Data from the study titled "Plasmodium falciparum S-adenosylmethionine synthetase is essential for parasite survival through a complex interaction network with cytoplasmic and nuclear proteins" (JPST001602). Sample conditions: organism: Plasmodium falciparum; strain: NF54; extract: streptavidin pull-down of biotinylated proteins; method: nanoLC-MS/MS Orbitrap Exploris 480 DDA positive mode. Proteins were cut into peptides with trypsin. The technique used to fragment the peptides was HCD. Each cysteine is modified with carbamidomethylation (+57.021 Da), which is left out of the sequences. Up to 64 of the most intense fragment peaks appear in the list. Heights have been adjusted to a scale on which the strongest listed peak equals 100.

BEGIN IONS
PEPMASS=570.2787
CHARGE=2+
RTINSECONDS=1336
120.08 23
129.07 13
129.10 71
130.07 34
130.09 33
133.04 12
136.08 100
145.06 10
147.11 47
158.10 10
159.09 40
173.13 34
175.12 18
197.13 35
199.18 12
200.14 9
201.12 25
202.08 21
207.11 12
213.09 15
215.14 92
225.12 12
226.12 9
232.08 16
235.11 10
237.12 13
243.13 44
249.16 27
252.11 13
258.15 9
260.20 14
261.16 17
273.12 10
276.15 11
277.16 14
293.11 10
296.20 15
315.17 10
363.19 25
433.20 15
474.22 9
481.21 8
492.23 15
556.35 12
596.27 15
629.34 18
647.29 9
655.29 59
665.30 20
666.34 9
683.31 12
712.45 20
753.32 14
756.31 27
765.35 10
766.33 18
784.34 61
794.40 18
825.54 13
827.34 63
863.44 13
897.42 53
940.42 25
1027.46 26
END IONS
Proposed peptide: ELLEYESEK
Conf.: almost certain, 99%
Other contenders: none found
Chemical formula: C50H78N10O20; Monoisotopic mass: 1138.5394 Da; Precursor error: +3.0 ppm; Intensity explained: 44%; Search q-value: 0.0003
Explained peaks: 129.10 y1-H2O | 130.09 y1-NH3 | 136.08 immonium Y | 147.11 y1 | 215.14 a2 | 225.12 b2-H2O | 243.13 b2 | 258.15 y2-H2O | 276.15 y2 | 363.19 y3 | 474.22 y4-H2O | 492.23 y4 | 655.29 y5 | 766.33 y6-H2O | 784.34 y6 | 897.42 y7